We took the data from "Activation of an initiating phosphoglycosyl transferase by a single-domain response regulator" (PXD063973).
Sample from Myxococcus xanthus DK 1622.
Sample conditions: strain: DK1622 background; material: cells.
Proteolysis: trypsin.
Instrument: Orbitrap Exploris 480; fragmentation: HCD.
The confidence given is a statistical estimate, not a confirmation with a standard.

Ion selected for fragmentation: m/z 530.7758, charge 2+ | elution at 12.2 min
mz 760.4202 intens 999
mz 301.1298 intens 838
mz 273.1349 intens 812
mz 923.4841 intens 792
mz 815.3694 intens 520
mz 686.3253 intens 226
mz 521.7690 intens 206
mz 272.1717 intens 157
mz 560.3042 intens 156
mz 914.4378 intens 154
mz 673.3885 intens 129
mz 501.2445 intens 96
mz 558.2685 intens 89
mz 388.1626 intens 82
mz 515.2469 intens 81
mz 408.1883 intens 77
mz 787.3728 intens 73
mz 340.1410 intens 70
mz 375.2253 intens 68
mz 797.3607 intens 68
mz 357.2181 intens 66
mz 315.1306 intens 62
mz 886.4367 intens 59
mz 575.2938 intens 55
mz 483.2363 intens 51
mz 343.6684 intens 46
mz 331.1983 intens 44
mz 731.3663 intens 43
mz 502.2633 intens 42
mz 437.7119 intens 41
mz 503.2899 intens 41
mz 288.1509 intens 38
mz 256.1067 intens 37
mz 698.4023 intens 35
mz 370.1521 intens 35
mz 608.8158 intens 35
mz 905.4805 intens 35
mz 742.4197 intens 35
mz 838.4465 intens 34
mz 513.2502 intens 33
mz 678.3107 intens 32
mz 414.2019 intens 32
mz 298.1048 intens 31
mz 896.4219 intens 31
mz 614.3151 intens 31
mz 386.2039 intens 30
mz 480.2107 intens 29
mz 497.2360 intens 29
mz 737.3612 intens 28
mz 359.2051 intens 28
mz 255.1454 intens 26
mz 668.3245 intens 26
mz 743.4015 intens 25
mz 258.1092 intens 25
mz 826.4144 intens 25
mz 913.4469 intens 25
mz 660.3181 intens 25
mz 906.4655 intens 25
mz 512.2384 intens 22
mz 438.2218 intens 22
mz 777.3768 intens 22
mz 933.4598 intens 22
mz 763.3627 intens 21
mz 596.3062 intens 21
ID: HYSLGQEVK
Confidence in the match: very strong
Competing matches: none close
PTMs: none
Molecular formula: C47H73N13O15
Calculated monoisotopic mass: 1059.5349 Da
Mass error: +2.0 ppm
Backbone bonds with an ion: 8 of 8
Source protein: Ribosomal protein S1 family protein (MXAN_3559, Q1D6H1)
Protein's organism: Myxococcus xanthus
Peak identities: 258.1092: int(QE) | 273.1349: a2 | 301.1298: b2 | 315.1306: int(GQE) | 343.6684: b6++ | 370.1521: b3-H2O | 375.2253: y3 | 386.2039: int(SLGQ) | 388.1626: b3 | 408.1883: b7++ | 414.2019: int(GQEV) | 483.2363: b4-H2O | 501.2445: b4 | 521.7690: prec-H2O++ | 558.2685: b5 | 560.3042: y5 | 673.3885: y6 | 686.3253: b6 | 743.4015: y7-NH3 | 760.4202: y7 | 787.3728: a7 | 797.3607: b7-H2O | 815.3694: b7 | 886.4367: a8 | 896.4219: b8-H2O | 905.4805: y8-H2O | 906.4655: y8-NH3 | 914.4378: b8 | 923.4841: y8